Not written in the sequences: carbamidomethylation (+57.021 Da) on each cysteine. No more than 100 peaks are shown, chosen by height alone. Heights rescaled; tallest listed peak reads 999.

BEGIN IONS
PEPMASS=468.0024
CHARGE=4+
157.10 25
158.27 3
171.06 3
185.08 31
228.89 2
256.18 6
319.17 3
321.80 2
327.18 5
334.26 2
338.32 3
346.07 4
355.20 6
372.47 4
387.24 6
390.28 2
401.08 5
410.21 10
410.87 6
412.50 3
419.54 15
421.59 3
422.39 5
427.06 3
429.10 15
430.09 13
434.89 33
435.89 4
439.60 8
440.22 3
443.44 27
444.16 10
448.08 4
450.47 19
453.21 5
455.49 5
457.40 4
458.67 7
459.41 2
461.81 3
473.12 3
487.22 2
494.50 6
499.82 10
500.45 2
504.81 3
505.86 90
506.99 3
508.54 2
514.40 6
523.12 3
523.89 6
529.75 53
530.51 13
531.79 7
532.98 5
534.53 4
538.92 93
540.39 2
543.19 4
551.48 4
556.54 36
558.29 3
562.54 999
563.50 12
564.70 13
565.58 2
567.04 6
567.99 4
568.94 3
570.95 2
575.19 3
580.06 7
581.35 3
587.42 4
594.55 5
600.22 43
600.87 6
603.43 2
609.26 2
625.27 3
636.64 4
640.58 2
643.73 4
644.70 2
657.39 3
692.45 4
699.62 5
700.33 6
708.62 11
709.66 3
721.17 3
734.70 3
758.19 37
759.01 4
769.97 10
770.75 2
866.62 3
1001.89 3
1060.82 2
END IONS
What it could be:
  ALAVVEKPIEEHT[Phospho]PKK (prob. 98%)
Calculated monoisotopic mass: 1867.9809 Da | Share of listed intensity explained: 70% | From protein: Remorin (DBP, O80837) | Protein's organism: Arabidopsis thaliana | Neutral mass: 1867.980 Da | Order not fixed by the main ion series: V5-K16
Peaks accounted for: y14(3+) (562.54), y13(3+) (538.92), y12(3+) (505.86), y14-H3PO4(3+) (529.75), y15(3+) (600.22), b2 (185.08), a2 (157.10)

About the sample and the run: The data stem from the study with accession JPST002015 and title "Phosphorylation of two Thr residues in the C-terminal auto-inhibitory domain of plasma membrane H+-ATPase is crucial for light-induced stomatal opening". Sample origin: Arabidopsis thaliana. Recorded for this sample: material: guard cell protoplasts; extract: phosphopeptides (HAMMOC enrichment). The proteins underwent trypsin digestion. For these measurements the instrument was LTQ Orbitrap. Fragment m/z values are accurate only to about 0.5.